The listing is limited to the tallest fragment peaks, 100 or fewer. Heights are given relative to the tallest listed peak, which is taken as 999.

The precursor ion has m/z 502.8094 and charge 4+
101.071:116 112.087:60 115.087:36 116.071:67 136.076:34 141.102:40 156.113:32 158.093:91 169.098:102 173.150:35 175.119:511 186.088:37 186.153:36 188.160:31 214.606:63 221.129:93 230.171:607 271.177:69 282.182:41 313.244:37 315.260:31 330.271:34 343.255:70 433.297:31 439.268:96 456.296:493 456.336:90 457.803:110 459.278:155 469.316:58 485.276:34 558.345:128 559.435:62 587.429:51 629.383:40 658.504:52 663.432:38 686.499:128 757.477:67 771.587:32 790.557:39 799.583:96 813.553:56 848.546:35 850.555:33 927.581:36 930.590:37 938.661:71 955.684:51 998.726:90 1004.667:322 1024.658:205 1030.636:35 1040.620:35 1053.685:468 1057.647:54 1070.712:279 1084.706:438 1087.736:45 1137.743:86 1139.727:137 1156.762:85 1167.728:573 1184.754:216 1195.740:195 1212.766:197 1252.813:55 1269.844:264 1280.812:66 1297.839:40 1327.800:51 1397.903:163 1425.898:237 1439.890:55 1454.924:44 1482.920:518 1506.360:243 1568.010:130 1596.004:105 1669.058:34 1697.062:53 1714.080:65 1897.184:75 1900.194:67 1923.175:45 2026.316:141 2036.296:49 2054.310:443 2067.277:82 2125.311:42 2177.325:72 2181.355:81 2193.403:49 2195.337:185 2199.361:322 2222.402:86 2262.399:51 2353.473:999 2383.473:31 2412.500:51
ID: (+229.16)-TQVAGGQLSFK(+229.16)GK(+229.16) - highly likely, 90%
Mods: a TMT 6/10/11-plex tag on the N-terminus, a TMT 6/10/11-plex tag on K11 and a TMT 6/10/11-plex tag on K13 | Mass error: -0.0 ppm | Intensity explained: 11% | Backbone bonds with an ion: 8 of 12 | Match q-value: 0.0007 | Source protein: Ran GTPase-activating protein 1 (RANGAP1, P46060) | Taxon: Homo sapiens | Neutral mass: 2007.208 Da | Order not fixed by the main ion series: T1-Q2, G5-Q7, G12-K13
Peaks accounted for:
101.071  imm. Q
230.171  whole tag
433.297  y2
459.278  b2
469.316  y4++
558.345  b3
629.383  b4
790.557  y3
1024.658  y5
1137.743  y6

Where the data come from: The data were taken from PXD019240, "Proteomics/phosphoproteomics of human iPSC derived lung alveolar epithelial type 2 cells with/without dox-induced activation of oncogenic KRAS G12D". Organism: Homo sapiens. Experimental condition: strain: iPSC line with NKX2-1 GFP and SFTPC tdTomato reporters; material: iPSC-derived alveolar epithelial type 2 cells; genotype: doxycycline-inducible KRAS G12D in AAVS1; extract: whole proteome; tmt mix: doxycycline vs vehicle. Protease used: trypsin. What were the spectra measured on? Q Exactive HF-X. Fragment m/z values are singly charged equivalents where a charge could be assigned, and as recorded otherwise.